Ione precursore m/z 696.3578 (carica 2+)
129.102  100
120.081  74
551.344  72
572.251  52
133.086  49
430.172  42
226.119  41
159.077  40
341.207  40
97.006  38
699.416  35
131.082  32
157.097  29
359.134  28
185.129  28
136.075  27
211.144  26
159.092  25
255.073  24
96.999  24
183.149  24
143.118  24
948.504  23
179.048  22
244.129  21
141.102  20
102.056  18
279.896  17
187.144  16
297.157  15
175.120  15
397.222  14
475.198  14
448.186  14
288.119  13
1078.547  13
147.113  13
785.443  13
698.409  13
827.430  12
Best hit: GVSAEYSFPLWK(+8.01)
Confidence: 0.99
Formula: C61[13C]6H94N12[15N]2O18; Measured neutral mass: 1390.701 Da; Stretches of unproven order: G1-V2, A4-E5, P9-L10, W11-K12
Fragment assignments: [(102.056, "immonium E"), (120.081, "immonium F"), (129.102, "a2"), (131.082, "SA-28 internal"), (136.075, "immonium Y"), (157.097, "b2"), (159.077, "SA internal"), (159.092, "immonium W"), (183.149, "PL-28 internal"), (211.144, "PL internal"), (226.119, "b3-18"), (244.129, "b3"), (288.119, "SAE internal"), (297.157, "b4-18"), (341.207, "y2"), (397.222, "PLW internal"), (551.344, "y4"), (698.409, "y5"), (785.443, "y6"), (948.504, "y7")]

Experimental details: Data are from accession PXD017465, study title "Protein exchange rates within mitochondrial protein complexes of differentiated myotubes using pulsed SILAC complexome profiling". Organism: Mus musculus. Sample details: strain: C2C12; material: differentiated myotubes, mitochondrial fraction; treatment: pulsed SILAC heavy arginine and lysine; time: 6 hours labelling. The protease here was trypsin. Instrument used: Q Exactive. Fragmentation used: HCD.